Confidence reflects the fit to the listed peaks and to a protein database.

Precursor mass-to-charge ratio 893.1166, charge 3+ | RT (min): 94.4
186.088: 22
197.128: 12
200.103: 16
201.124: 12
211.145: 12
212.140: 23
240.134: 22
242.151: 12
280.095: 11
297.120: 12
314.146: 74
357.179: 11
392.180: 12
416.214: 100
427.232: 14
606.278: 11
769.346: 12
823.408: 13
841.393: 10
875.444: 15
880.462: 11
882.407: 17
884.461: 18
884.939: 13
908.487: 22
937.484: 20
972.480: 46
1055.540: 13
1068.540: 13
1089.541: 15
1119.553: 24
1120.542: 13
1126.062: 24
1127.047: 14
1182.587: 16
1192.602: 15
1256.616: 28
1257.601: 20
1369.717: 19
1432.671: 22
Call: NAQLDYVDLYIIHFPM(ox)ALQPGDK
Match confidence: 0.99
Modifications: oxidation on M16; Chemical formula: C123H185N29O36S; Monoisotopic mass: 2676.3258 Da; Error: +0.8 ppm; Share of listed intensity explained: 64%; Bonds covered: 11 of 22; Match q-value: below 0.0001; Protein: 3-alpha-hydroxysteroid dehydrogenase type 1 (Akr1c14, Q91WT7); Precursor neutral mass: 2676.328 Da; Order taken from the database: N1-A2, Y6-V7, D8-I11, M16-Q19, P20-K23
Assigned peaks:
186.088 b2
200.103 int(AQ)
242.151 int(QL)
297.120 b3-NH3
314.146 b3
357.179 int(QLD)
392.180 int(LDY)
416.214 y4
427.232 b4
875.444 y8
908.487 y9-CH4SO
937.484 y16²⁺
972.480 y9
1068.540 y18²⁺
1119.553 y10
1126.062 y19²⁺
1182.587 y20²⁺
1256.616 y11
1257.601 b22-NH3²⁺
1369.717 y12

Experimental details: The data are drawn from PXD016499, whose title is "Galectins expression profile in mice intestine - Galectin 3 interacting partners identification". The sample was taken from Mus musculus. Experimental condition: strain: C57BL/6; material: jejunum enterocytes. The protease here was trypsin. Fragmentation: HCD.